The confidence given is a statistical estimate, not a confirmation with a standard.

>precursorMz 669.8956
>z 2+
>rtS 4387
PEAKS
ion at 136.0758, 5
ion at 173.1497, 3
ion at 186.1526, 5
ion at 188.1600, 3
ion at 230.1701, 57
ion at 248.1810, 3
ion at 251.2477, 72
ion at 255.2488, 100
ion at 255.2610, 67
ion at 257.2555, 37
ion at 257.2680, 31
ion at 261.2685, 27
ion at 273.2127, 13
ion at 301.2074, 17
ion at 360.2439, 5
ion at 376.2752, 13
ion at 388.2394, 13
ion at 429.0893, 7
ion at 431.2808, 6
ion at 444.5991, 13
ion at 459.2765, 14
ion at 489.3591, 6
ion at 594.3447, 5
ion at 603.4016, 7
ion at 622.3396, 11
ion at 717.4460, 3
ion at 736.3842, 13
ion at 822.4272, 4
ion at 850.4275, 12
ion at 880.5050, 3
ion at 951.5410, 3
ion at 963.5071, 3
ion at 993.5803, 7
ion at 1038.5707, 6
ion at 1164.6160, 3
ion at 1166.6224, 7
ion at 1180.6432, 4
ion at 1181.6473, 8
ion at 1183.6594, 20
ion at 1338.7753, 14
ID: [TMT6plex]-ASAYNNLK[TMT6plex]
Certainty: 99%
PTMs: a TMT 6/10/11-plex tag on the N-terminus and a TMT 6/10/11-plex tag on K8; Theoretical neutral mass: 1337.7709 Da; Mass error: +4.3 ppm; Bond coverage: 7 of 7; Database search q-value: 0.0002
Annotation: {"y1": 376.2752, "y2": 489.3591, "y3": 603.4016, "y4": 717.4460, "y5": 880.5050, "y6": 951.5410, "y7": 1038.5707, "b1": 301.2074, "b2": 388.2394, "b3": 459.2765, "b4": 622.3396, "b5": 736.3842, "b6": 850.4275, "b7": 963.5071, "a1": 273.2127, "a2": 360.2439, "a3": 431.2808, "a4": 594.3447, "a6": 822.4272, "prec": 1338.7753, "Y immonium": 136.0758, "intact tag": 230.1701}

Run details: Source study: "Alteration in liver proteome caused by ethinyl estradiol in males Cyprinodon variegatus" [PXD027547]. This sample is of Cyprinodon variegatus origin. Proteins were cut into peptides with trypsin. The mass spectrometer was LTQ Orbitrap Elite.